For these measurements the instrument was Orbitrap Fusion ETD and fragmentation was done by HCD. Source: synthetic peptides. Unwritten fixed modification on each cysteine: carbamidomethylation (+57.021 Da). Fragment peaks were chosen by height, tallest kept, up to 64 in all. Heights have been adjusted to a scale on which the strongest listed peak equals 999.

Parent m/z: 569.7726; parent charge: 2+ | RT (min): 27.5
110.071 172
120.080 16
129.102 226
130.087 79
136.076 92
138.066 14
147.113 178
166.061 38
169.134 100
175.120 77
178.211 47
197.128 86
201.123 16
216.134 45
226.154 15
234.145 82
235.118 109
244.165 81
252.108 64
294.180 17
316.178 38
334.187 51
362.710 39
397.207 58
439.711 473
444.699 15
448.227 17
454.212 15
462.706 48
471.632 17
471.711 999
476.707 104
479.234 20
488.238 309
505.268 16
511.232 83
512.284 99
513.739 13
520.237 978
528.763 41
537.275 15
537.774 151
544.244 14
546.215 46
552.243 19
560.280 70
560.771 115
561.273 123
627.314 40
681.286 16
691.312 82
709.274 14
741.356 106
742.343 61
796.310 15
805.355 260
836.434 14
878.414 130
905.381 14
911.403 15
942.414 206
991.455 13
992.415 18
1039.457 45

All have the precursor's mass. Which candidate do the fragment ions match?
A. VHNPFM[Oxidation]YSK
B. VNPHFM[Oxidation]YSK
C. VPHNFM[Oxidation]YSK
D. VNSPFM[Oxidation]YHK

Answer: C
The b and y ion matches total 11 for A, 11 for B, 13 for C and 5 for D.

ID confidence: 0.99
Matched peaks: y1 = 147.113 | y2 = 234.145 | y3 = 397.207 | y4 = 544.244 | y5 = 691.312 | y6 = 805.355 | y7 = 942.414 | y7++ = 471.711 | y8 = 1039.457 | y8++ = 520.237 | b2 = 197.128 | b3 = 334.187 | b4 = 448.227 | y1-H2O = 129.102 | y1-NH3 = 130.087 | y2-H2O = 216.134 | y5-CH4SO = 627.314 | y6-CH4SO = 741.356 | y7-CH4SO = 878.414 | y7-CH4SO++ = 439.711 | y7-H2O++ = 462.706 | y8-CH4SO++ = 488.238 | y8-H2O++ = 511.232 | b3-H2O = 316.178 | a2 = 169.134 | precursor-CH4SO++ = 537.774 | precursor-H2O++ = 560.771 | int. PH = 235.118 | int. HN = 252.108 | int. HNFM[Oxidation] = 546.215 | immonium H = 110.071 | immonium F = 120.080 | immonium Y = 136.076 | precursor-H2O++ 13C = 561.273